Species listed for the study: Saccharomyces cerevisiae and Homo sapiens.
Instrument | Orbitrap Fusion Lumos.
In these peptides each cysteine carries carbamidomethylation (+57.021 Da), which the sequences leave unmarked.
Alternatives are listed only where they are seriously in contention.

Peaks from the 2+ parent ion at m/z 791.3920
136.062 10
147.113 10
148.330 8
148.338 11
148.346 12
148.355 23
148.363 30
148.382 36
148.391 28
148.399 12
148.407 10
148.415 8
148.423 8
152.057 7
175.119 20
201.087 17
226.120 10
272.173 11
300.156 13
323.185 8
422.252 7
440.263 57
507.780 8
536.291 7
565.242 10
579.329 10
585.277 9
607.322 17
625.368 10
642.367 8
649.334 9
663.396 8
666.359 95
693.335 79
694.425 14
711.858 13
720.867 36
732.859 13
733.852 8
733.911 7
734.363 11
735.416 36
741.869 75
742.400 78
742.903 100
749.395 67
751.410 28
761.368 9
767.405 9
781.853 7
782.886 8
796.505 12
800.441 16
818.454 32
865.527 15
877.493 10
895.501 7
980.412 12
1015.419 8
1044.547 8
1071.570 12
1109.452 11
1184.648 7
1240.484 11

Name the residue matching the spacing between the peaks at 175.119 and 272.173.
A residue mass of 97.053, that of proline (P), matches the observed gap of 97.054.

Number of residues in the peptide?
It contains 14 residues.

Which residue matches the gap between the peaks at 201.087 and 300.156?
Difference 99.069, in line with valine (V) (residue mass 99.068).

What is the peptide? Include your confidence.
AEVLGHKT[Phospho]PEPAPR - high, 99%

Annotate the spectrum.
175.119 = y1+, 201.087 = b2+, 272.173 = y2+, 300.156 = b3+, 323.185 = int. GHK, 422.252 = y4-H2O+, 440.263 = y4+, 507.780 = y9-H3PO4++, 536.291 = y10-H3PO4++, 579.329 = a6+, 585.277 = y10++, 607.322 = b6+, 642.367 = y12-H3PO4++, 649.334 = y6-NH3+, 666.359 = y6+, 735.416 = b7+, 742.400 = p-H3PO4++, 742.903 = p-H3PO4++ iso1, 749.395 = y7-H3PO4+, 782.886 = p-NH3++, 818.454 = b8-H3PO4+, 877.493 = y8-H3PO4+, 1044.547 = b10-H3PO4+, 1071.570 = y10-H3PO4+, 1184.648 = y11-H3PO4+